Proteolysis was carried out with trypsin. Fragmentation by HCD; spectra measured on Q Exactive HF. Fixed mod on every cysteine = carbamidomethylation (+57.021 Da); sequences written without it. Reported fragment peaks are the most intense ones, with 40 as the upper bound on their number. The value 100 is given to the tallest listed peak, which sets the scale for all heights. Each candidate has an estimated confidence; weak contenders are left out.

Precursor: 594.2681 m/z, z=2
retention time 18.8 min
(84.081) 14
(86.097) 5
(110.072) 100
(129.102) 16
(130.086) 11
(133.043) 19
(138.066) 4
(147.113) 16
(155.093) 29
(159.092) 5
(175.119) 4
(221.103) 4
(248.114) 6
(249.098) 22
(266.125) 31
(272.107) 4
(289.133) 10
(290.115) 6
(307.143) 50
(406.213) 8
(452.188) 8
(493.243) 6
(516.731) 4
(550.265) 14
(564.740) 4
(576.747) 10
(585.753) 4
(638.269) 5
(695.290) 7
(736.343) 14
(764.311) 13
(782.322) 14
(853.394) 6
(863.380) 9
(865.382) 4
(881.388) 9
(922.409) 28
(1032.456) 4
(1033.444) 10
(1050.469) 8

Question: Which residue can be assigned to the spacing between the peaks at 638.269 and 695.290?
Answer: A residue mass of 57.021, that of glycine (G), matches the observed gap of 57.021.

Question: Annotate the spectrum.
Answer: [(147.11, "y1"), (307.14, "y2"), (406.21, "y3"), (493.24, "y4"), (550.27, "y5"), (736.34, "y6"), (865.38, "y7"), (922.41, "y8"), (1050.47, "y9"), (266.13, "b2"), (452.19, "b4"), (638.27, "b5"), (695.29, "b6"), (782.32, "b7"), (881.39, "b8"), (129.10, "y1-H2O"), (130.09, "y1-NH3"), (289.13, "y2-H2O"), (290.12, "y2-NH3"), (1032.46, "y9-H2O"), (1033.44, "y9-NH3"), (516.73, "y9-H2O++"), (248.11, "b2-H2O"), (249.10, "b2-NH3"), (764.31, "b7-H2O"), (863.38, "b8-H2O"), (853.39, "a8"), (585.75, "prec-NH3++"), (84.08, "K-NH3 immonium"), (110.07, "H immonium"), (133.04, "C(cam) immonium"), (159.09, "W immonium")]

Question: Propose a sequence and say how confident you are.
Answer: HQGEWGSVCK, 99%

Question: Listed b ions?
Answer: b2, b4, b5, b6, b7 and b8.

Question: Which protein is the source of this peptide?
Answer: CD5 molecule like (CD5L, A0A452R9W8, Ursus americanus), residues 154 to 163; number of other genes with the same peptide: 1.

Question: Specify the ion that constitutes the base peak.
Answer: You are looking at H immonium at m/z 110.072, which corresponds to the immonium ion of histidine.